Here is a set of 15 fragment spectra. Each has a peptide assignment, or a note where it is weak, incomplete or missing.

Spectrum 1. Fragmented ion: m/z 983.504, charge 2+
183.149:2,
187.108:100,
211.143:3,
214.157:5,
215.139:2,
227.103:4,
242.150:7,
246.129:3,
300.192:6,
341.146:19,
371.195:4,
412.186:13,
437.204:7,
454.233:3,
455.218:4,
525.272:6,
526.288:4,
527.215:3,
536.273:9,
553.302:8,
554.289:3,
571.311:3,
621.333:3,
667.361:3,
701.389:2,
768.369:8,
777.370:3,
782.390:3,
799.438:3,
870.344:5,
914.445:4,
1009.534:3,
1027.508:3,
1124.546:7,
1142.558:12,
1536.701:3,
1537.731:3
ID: QLETVLDDLDPENALLPA
Confidence: high
Other candidates: none in contention
Fragment ions:
187.108,y2
300.192,y3
242.150,b2
371.195,b3
571.311,b5
914.445,b8
1142.558,b10
454.233,b4-H2O
455.218,b4-NH3
553.302,b5-H2O
667.361,b6-NH3
782.390,b7-NH3
1124.546,b10-H2O
1536.701,b14-NH3
214.157,a2
183.149,internal LP-CO
211.143,internal LP
227.103,internal PE
341.146,internal PEN
412.186,internal PENA

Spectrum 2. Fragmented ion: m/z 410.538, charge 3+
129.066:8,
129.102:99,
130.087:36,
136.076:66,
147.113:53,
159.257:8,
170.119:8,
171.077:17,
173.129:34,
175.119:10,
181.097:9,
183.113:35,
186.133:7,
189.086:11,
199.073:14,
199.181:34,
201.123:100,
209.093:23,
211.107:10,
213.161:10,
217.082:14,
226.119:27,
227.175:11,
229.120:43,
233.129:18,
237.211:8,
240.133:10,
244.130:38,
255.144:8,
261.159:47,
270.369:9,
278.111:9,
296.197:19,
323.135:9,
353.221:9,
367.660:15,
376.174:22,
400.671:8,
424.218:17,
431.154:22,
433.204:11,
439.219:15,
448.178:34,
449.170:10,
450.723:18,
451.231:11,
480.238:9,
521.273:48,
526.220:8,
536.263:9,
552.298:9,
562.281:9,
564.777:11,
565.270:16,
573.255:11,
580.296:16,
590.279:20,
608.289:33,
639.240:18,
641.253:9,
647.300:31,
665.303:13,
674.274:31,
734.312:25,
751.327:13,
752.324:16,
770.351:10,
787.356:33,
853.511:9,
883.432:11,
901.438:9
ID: TDLLLEPYNK, carrying an aluminium ion in place of three protons (+23.958 Da) at an undetermined site
Confidence: high
Other candidates: none in contention
Fragment ions:
147.113,y1
261.159,y2
424.218,y3
521.273,y4
674.274,y5
787.356,y6
450.723,y7²⁺
564.777,y9²⁺
217.082,b2
129.102,y1-H2O
130.087,y1-NH3
244.130,y2-NH3
199.073,b2-H2O
189.086,a2
136.076,Imm-Y

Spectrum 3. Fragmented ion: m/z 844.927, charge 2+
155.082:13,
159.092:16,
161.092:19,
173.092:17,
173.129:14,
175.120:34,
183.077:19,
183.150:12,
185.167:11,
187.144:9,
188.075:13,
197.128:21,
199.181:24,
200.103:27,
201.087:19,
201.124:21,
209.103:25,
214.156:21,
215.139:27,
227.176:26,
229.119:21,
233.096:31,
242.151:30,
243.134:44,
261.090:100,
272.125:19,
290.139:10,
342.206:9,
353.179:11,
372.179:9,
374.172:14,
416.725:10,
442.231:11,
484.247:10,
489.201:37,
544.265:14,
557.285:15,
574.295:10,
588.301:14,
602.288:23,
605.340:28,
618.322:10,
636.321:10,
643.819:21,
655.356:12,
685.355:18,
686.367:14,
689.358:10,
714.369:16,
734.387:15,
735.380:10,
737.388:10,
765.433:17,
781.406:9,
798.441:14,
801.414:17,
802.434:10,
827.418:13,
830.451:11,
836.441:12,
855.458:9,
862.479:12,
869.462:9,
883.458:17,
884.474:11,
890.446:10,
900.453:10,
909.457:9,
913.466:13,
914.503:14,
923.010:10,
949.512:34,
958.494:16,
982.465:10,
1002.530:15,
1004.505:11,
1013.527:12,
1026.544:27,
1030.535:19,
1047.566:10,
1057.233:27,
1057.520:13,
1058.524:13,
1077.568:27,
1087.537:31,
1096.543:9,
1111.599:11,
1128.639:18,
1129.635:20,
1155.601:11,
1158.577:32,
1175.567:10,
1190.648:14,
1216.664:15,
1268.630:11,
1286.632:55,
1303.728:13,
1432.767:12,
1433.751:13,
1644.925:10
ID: MEIDLKDLEAQIEAA
Confidence: very high
Other candidates: none in contention
Fragment ions:
161.092,y2
290.139,y3
261.090,b2
374.172,b3
489.201,b4
602.288,b5
958.494,b8
1087.537,b9
544.265,b9²⁺
1158.577,b10
1286.632,b11
643.819,b11²⁺
272.125,y3-H2O
827.418,y8-NH3
1268.630,b11-H2O
233.096,a2
574.295,a5
442.231,internal LEAQ

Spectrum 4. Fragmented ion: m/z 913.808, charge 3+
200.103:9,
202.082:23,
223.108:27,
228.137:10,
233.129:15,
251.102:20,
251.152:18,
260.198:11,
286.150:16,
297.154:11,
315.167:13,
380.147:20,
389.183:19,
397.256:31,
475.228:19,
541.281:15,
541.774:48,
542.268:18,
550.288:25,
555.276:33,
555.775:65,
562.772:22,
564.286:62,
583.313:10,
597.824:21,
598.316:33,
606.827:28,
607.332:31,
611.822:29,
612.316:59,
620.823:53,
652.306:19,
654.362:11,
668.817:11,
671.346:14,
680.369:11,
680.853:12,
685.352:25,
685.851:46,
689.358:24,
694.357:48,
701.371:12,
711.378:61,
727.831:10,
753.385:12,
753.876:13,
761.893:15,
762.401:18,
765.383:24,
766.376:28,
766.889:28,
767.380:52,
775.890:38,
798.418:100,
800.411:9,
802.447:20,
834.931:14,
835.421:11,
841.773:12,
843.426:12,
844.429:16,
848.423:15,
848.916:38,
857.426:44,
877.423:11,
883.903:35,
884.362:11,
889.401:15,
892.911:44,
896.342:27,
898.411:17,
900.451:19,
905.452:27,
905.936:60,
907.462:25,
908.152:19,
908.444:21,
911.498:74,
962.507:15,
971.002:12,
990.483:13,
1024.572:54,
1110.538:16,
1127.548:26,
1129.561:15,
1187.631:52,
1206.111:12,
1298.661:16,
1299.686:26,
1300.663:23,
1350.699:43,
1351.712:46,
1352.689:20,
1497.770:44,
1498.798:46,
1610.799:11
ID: QAKEERTFHIFYYLLSGAGEHLK as its M+2 isotope
Confidence: very high
Other candidates: none in contention
Fragment ions:
260.198,y2
397.256,y3
583.313,y5
654.362,y6
711.378,y7
798.418,y8
911.498,y9
1024.572,y10
1187.631,y11
1350.699,y12
1497.770,y13
200.103,b2
843.426,b7
990.483,b8
1127.548,b9
564.286,b9²⁺
620.823,b10²⁺
694.357,b11²⁺
775.890,b12²⁺
857.426,b13²⁺
1110.538,b9-NH3
555.276,b9-H2O²⁺
555.775,b9-NH3²⁺
611.822,b10-H2O²⁺
612.316,b10-NH3²⁺
685.352,b11-H2O²⁺
685.851,b11-NH3²⁺
766.889,b12-H2O²⁺
767.380,b12-NH3²⁺
848.423,b13-H2O²⁺
848.916,b13-NH3²⁺
905.452,b14-NH3²⁺
962.507,a8
907.462,parent-NH3³⁺
251.152,internal HI
286.150,internal ER
844.429,b7 13C
1351.712,y12 13C

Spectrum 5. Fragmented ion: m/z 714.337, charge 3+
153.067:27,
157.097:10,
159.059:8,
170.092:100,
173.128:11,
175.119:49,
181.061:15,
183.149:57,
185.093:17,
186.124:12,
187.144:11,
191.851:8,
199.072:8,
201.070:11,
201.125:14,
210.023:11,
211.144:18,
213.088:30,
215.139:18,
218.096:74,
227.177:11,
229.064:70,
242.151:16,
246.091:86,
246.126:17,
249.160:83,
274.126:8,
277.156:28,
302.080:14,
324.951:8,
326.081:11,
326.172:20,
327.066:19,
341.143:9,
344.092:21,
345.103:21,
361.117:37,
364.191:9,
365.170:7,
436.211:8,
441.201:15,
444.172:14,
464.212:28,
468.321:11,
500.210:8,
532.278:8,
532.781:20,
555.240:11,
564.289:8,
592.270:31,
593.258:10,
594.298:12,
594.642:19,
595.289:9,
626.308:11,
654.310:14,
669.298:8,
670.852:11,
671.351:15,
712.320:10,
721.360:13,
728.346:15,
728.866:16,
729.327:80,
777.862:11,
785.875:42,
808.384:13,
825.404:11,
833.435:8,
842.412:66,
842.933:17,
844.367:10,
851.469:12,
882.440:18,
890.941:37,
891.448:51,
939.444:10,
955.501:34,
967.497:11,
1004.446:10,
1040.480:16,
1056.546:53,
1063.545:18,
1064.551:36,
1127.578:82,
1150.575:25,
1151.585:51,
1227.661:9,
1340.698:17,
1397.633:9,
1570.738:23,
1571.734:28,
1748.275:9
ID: NMDPLN(deam)DNVATLLHQSSDR
Confidence: low
Other candidates: NMDPLNDN(deam)VATLLHQSSDR [low]
Fragment ions for the leading candidate:
175.119,y1
464.212,y4
592.270,y5
729.327,y6
365.170,y6²⁺
842.412,y7
955.501,y8
1056.546,y9
1127.578,y10
564.289,y10²⁺
1340.698,y12
670.852,y12²⁺
1570.738,y14
785.875,y14²⁺
890.941,y16²⁺
594.298,y16³⁺
246.091,b2
361.117,b3
882.440,y16-NH3²⁺
939.444,y17-H2O²⁺
229.064,b2-NH3
344.092,b3-NH3
218.096,a2
183.149,internal PL-CO
185.093,internal DP-CO
187.144,internal TL-CO
211.144,internal PL
213.088,internal DP
215.139,internal TL
227.177,internal LL
326.172,internal DPL
345.103,internal N(deam)DN
441.201,internal DPLN(deam)
444.172,internal N(deam)DNV
555.240,internal PLN(deam)DN
654.310,internal PLN(deam)DNV
671.351,y12²⁺ 13C
891.448,y16²⁺ 13C
1571.734,y14 13C

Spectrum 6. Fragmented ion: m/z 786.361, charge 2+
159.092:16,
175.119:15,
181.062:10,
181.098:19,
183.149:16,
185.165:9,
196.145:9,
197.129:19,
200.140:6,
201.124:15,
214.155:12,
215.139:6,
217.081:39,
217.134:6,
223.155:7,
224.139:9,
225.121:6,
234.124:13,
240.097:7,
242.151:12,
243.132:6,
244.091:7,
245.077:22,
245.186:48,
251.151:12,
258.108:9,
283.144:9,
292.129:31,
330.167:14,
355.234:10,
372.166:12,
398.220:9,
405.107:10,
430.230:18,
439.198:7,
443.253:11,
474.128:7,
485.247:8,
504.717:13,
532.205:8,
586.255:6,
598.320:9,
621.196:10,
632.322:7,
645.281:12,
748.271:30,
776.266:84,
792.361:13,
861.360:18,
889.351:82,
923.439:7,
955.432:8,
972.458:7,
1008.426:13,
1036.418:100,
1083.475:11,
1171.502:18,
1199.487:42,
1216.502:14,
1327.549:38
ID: DEC(cam)SFHIFYQLL
Confidence: very high
Other candidates: none in contention
Fragment ions:
245.186,y2
245.077,b2
405.107,b3
776.266,b6
889.351,b7
1036.418,b8
1199.487,b9
1327.549,b10
355.234,y3-H2O
474.128,b4-H2O
621.196,b5-H2O
217.081,a2
748.271,a6
861.360,a7
1008.426,a8
214.155,internal QL-CO
223.155,internal HI-CO
242.151,internal QL
251.151,internal HI
292.129,internal YQ
372.166,internal SFH
398.220,internal FHI
439.198,internal FYQ
485.247,internal SFHI

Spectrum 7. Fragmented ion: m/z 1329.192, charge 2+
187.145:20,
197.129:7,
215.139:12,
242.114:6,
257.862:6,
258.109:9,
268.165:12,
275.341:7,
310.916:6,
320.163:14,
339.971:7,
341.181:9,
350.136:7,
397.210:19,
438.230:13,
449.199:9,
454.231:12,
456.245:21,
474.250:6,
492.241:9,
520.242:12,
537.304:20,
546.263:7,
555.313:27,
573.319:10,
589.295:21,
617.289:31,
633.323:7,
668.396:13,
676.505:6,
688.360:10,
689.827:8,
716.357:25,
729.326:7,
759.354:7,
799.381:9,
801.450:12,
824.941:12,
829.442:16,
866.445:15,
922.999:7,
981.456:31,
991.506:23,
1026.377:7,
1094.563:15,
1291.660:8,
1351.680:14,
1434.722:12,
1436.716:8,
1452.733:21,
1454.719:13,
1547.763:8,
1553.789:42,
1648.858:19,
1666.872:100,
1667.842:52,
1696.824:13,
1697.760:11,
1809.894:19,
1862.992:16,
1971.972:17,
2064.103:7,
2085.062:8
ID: TLTGTVIDSGDGVTHVIPVAEGYVIGS
Confidence: high
Other candidates: none in contention
Fragment ions:
991.506,y10
1971.972,y20
2085.062,y21
215.139,b2
474.250,b5
573.319,b6
801.450,b8
1454.719,b15
1553.789,b16
1666.872,b17
1862.992,b19
197.129,b2-H2O
456.245,b5-H2O
555.313,b6-H2O
668.396,b7-H2O
1436.716,b15-H2O
1648.858,b17-H2O
824.941,b17-H2O²⁺
922.999,b19-H2O²⁺
187.145,a2
258.109,internal AEG
268.165,internal PVA
320.163,internal GYV
350.136,internal EGY
397.210,internal PVAE
454.231,internal PVAEG

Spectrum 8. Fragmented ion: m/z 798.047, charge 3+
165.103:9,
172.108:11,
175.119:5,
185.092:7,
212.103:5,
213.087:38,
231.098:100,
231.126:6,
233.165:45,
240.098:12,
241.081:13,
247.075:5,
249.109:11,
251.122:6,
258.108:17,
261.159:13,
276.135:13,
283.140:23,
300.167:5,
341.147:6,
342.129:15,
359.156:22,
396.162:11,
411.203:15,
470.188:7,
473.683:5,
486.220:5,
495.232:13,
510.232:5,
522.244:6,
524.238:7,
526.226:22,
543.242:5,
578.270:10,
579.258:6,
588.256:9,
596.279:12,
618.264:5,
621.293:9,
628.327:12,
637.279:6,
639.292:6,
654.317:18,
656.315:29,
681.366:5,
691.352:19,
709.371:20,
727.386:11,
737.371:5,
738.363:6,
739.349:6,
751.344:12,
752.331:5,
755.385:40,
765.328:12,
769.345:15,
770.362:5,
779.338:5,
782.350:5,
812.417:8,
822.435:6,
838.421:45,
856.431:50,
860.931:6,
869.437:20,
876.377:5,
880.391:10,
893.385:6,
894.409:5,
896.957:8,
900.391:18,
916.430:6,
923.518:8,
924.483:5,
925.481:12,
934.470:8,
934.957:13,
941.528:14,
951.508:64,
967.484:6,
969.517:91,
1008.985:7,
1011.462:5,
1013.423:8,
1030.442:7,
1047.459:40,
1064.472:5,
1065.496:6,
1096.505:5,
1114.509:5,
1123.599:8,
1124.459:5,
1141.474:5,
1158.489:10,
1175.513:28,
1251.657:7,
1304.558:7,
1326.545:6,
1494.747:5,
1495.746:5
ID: FLSNGHVTIPGQQDKDMFQET
Confidence: very high
Other candidates: none in contention
Fragment ions:
249.109,y2
524.238,y4
1013.423,y8
1141.474,y9
1326.545,y11
261.159,b2
656.315,b6
755.385,b7
856.431,b8
969.517,b9
1123.599,b11
1251.657,b12
1494.747,b14
869.437,b16²⁺
934.957,b17²⁺
231.098,y2-H2O
359.156,y3-H2O
880.391,y7-H2O
1124.459,y9-NH3
1114.509,y20-NH3²⁺
639.292,b6-NH3
737.371,b7-H2O
738.363,b7-NH3
838.421,b8-H2O
951.508,b9-H2O
739.349,b14-NH3²⁺
860.931,b16-NH3²⁺
233.165,a2
727.386,a7
941.528,a9
240.098,internal QE-H2O
247.075,internal DM
258.108,internal QE
276.135,internal FQ
283.140,internal PGQ
396.162,internal SNGH
411.203,internal PGQQ
526.226,internal PGQQD
654.317,internal PGQQDK
1495.746,b14 13C

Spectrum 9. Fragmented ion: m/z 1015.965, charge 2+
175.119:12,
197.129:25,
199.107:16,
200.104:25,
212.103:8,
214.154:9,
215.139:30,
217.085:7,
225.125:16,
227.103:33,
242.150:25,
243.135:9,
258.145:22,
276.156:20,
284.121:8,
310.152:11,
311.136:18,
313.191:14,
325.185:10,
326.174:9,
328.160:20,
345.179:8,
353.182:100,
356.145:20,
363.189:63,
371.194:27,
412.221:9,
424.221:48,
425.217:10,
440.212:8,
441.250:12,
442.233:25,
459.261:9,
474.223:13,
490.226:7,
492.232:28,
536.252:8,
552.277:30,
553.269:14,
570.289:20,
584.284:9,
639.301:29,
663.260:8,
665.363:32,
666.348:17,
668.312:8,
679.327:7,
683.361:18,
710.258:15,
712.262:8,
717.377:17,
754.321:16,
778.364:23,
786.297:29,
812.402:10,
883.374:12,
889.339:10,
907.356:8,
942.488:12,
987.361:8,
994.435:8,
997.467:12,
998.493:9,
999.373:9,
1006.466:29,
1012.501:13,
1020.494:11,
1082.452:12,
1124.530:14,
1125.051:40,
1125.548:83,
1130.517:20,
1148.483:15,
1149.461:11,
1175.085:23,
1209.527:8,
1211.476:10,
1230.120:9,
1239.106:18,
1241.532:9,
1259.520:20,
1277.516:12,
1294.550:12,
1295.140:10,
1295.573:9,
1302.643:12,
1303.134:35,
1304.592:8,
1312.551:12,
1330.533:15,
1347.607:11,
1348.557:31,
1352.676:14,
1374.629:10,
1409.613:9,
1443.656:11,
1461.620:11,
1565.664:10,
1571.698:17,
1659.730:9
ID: ELQAQIAELQEDFESEK, carrying an aluminium ion in place of three protons (+23.958 Da) at an undetermined site
Confidence: high
Other candidates: none in contention
Fragment ions:
276.156,y2
363.189,y3
492.232,y4
639.301,y5
754.321,y6
883.374,y7
1124.530,y9
1277.516,y10
1348.557,y11
1461.620,y12
243.135,b2
371.194,b3
442.233,b4
570.289,b5
1020.494,b9
258.145,y2-H2O
345.179,y3-H2O
474.223,y4-H2O
1259.520,y10-H2O
1330.533,y11-H2O
1571.698,y13-H2O
225.125,b2-H2O
353.182,b3-H2O
424.221,b4-H2O
552.277,b5-H2O
553.269,b5-NH3
665.363,b6-H2O
666.348,b6-NH3
1374.629,b12-H2O
215.139,a2
200.104,internal QA
214.154,internal LQ-CO
242.150,internal LQ
328.160,internal QAQ
441.250,internal LQAQ

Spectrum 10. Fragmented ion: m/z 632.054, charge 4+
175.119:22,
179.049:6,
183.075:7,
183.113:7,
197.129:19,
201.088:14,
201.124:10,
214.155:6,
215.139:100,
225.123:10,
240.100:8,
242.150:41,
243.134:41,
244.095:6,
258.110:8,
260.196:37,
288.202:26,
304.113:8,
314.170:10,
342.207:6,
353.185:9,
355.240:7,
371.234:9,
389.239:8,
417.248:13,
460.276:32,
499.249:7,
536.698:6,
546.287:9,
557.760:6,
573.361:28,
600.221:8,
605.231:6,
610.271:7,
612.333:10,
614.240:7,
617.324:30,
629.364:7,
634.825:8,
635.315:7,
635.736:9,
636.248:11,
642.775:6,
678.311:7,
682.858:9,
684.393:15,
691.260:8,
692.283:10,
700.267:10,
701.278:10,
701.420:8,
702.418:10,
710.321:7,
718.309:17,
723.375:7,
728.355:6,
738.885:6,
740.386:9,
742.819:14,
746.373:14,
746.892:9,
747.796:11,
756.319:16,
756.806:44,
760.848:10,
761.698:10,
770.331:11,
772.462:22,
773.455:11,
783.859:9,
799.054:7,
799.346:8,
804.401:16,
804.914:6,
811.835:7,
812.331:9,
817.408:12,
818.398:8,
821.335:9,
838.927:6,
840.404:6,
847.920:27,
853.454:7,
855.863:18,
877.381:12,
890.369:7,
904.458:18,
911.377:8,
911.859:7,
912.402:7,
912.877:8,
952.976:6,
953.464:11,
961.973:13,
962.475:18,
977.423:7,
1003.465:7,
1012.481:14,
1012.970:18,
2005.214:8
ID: LEGDSTDLSDQIAELQAQIAELK with a calcium ion in place of two protons (+37.947 Da); the site is not settled
Confidence: high
Other candidates: none in contention
Fragment ions:
260.196,y2
389.239,y3
460.276,y4
573.361,y5
701.420,y6
772.462,y7
682.858,y12²⁺
746.892,y13²⁺
804.401,y14²⁺
847.920,y15²⁺
904.458,y16²⁺
961.973,y17²⁺
243.134,b2
371.234,y3-H2O
684.393,y6-NH3
342.207,y6-H2O²⁺
952.976,y17-H2O²⁺
953.464,y17-NH3²⁺
225.123,b2-H2O
215.139,a2
304.113,internal DST
314.170,internal IAE
962.475,y17²⁺ 13C

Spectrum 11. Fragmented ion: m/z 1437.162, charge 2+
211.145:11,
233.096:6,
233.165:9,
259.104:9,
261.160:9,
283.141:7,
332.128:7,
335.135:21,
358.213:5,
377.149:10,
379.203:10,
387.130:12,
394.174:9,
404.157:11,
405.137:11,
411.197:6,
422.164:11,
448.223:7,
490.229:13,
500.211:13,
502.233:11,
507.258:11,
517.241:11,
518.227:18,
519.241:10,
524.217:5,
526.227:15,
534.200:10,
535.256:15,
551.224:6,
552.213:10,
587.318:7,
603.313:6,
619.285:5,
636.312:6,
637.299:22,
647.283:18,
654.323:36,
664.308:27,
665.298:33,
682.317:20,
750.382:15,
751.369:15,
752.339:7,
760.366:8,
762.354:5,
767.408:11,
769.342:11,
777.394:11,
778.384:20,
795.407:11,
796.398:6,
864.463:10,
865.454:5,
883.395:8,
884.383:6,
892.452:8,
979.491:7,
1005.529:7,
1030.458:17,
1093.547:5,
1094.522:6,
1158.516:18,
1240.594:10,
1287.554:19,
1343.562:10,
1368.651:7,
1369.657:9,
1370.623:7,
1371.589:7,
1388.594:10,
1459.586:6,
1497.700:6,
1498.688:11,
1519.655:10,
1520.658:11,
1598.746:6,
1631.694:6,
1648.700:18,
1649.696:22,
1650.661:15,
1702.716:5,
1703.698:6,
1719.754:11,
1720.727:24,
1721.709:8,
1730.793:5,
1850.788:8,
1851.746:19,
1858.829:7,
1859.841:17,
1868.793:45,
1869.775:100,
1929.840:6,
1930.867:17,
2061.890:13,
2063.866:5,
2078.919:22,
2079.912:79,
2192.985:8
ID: FLSNGYIPIPGQQDKDNFQETMEAM
Confidence: high
Other candidates: none in contention
Fragment ions:
1343.562,y11
1868.793,y16
2078.919,y18
261.160,b2
682.317,b6
795.407,b7
892.452,b8
1005.529,b9
332.128,y3-H2O
1850.788,y16-H2O
1851.746,y16-NH3
2061.890,y18-NH3
502.233,b5-NH3
664.308,b6-H2O
665.298,b6-NH3
777.394,b7-H2O
778.384,b7-NH3
233.165,a2
654.323,a6
767.408,a7
864.463,a8
259.104,internal SNG
283.141,internal PGQ
335.135,internal NGY
377.149,internal DNF
411.197,internal PGQQ
526.227,internal PGQQD

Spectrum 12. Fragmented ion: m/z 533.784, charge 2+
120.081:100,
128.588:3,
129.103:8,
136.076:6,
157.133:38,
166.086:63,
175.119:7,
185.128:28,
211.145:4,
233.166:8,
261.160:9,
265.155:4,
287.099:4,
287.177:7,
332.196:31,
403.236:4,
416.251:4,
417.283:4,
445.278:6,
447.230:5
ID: AIFLADGNVF
Confidence: very high
Other candidates: none in contention
Fragment ions:
166.086,y1
265.155,y2
185.128,b2
332.196,b3
445.278,b4
157.133,a2
417.283,a4
233.166,internal IF-CO
261.160,internal IF
287.099,internal DGN
120.081,Imm-F

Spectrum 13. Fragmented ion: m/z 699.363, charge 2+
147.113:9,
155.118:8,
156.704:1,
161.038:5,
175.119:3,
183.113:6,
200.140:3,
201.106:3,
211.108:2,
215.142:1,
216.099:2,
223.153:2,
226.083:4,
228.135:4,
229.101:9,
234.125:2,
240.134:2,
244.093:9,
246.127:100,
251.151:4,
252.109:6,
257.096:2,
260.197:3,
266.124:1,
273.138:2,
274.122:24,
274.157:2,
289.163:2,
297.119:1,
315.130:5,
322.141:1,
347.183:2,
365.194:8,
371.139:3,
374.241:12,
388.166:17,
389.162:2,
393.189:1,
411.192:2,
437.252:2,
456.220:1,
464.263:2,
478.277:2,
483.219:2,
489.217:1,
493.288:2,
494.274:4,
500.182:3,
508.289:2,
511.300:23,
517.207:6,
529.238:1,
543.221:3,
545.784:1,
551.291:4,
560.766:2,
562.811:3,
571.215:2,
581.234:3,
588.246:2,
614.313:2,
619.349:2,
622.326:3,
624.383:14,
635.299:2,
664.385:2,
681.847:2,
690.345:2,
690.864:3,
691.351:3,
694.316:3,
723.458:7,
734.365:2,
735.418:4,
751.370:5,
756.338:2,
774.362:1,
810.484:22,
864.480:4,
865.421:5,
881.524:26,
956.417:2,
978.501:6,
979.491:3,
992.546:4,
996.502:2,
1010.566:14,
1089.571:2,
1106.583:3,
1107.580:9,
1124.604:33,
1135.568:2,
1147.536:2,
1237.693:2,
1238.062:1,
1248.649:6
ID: C(cam)LNEASVLHNLK
Confidence: very high
Other candidates: none in contention
Fragment ions:
147.113,y1
260.197,y2
374.241,y3
511.300,y4
624.383,y5
723.458,y6
810.484,y7
881.524,y8
1010.566,y9
1124.604,y10
562.811,y10²⁺
1237.693,y11
619.349,y11²⁺
274.122,b2
388.166,b3
517.207,b4
588.246,b5
493.288,y4-H2O
494.274,y4-NH3
992.546,y9-H2O
1107.580,y10-NH3
371.139,b3-NH3
500.182,b4-NH3
571.215,b5-NH3
756.338,b7-H2O
560.766,b10-H2O²⁺
246.127,a2
489.217,a4
200.140,internal LN-CO
216.099,internal NE-CO
226.083,internal NE-H2O
228.135,internal LN
244.093,internal NE
251.151,internal LH
252.109,internal HN
297.119,internal NEA-H2O
315.130,internal NEA
365.194,internal LHN
437.252,internal SVLH
464.263,internal VLHN
478.277,internal LHNL

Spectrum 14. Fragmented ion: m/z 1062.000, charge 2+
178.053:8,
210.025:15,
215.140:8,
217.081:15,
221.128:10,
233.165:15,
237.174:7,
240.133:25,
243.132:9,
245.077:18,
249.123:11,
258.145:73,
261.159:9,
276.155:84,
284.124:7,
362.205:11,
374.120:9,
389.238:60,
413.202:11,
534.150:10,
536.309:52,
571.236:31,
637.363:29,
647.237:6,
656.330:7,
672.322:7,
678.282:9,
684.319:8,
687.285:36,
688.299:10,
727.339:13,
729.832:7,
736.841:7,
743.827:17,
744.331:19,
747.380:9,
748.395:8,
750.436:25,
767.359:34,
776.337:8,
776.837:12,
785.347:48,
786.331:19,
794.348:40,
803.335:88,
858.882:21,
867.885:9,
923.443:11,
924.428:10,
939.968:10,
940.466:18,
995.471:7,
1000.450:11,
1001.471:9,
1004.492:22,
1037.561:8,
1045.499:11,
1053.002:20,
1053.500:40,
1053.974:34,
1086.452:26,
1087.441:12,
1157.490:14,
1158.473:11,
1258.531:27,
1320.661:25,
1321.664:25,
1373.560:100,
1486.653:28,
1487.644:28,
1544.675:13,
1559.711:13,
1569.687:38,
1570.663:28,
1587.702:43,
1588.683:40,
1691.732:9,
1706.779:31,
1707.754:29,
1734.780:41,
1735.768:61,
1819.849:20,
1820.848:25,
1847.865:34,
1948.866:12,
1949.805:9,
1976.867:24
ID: DEEC(cam)LRPGEATDLTFLEK
Confidence: very high
Other candidates: none in contention
Fragment ions:
276.155,y2
389.238,y3
536.309,y4
637.363,y5
750.436,y6
1037.561,y9
1320.661,y12
939.968,y16²⁺
1004.492,y17²⁺
245.077,b2
374.120,b3
534.150,b4
647.237,b5
803.335,b6
1086.452,b9
1157.490,b10
1258.531,b11
1373.560,b12
687.285,b12²⁺
1486.653,b13
743.827,b13²⁺
1587.702,b14
794.348,b14²⁺
1734.780,b15
867.885,b15²⁺
1847.865,b16
924.428,b16²⁺
1976.867,b17
258.145,y2-H2O
995.471,y17-H2O²⁺
678.282,b12-H2O²⁺
1569.687,b14-H2O
1570.663,b14-NH3
785.347,b14-H2O²⁺
858.882,b15-H2O²⁺
217.081,a2
1559.711,a14
1706.779,a15
1819.849,a16
1053.002,parent-H2O²⁺
1053.500,parent-NH3²⁺
215.140,internal LT
221.128,internal TF-CO
233.165,internal FL-CO
243.132,internal LE
249.123,internal TF
261.159,internal FL
284.124,internal PGE
362.205,internal LTF
571.236,internal PGEATD
744.331,b13²⁺ 13C
940.466,y16²⁺ 13C
1321.664,y12 13C
1487.644,b13 13C
1820.848,a16 13C

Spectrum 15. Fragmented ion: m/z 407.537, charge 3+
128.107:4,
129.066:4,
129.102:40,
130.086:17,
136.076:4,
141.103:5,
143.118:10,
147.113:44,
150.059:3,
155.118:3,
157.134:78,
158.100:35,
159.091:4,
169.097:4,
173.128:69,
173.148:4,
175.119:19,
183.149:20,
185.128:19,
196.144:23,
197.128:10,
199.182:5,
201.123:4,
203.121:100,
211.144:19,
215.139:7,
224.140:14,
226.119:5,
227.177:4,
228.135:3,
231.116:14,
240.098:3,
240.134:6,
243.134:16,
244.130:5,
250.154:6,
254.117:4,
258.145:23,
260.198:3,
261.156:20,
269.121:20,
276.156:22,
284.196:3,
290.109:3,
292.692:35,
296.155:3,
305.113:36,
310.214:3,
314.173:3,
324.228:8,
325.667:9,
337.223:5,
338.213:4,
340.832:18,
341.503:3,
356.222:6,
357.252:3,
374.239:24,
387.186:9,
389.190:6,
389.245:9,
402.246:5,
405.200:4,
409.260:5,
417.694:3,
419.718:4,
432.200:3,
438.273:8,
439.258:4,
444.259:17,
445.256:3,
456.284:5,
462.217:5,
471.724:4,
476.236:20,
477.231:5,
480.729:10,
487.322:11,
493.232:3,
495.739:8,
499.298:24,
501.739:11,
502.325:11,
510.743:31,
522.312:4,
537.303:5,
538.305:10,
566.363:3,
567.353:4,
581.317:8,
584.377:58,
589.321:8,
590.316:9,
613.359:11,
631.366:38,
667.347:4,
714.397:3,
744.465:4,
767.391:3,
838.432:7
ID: SIPASDLPQVR, carrying a calcium ion in place of two protons (+37.947 Da) at an undetermined site
Confidence: very low
Other candidates: LRSSNADAEEK as its M+1 isotope [very low]
Fragment ions for the leading candidate:
175.119,y1
402.246,y3
499.298,y4
250.154,y4²⁺
462.217,y8²⁺
510.743,y9²⁺
340.832,y9³⁺
201.123,b2
417.694,y7-H2O²⁺
501.739,y9-H2O²⁺
173.128,a2

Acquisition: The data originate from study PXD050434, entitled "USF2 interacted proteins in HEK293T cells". Species: Homo sapiens. GFP-USF2 overexpressed in HEK293T; GFP-Trap magnetic bead pull-down; eluates purified and analysed by LC-MS/MS on an Orbitrap Exploris 240. Sample details: strain: HEK293T; material: cells; genotype: overexpression of GFP-USF2; treatment: GFP-Trap pull-down (bait GFP-USF2); extract: GFP-Trap eluate. Cleaved with trypsin. Note that the data were acquired on Orbitrap Exploris 240 with HCD fragmentation.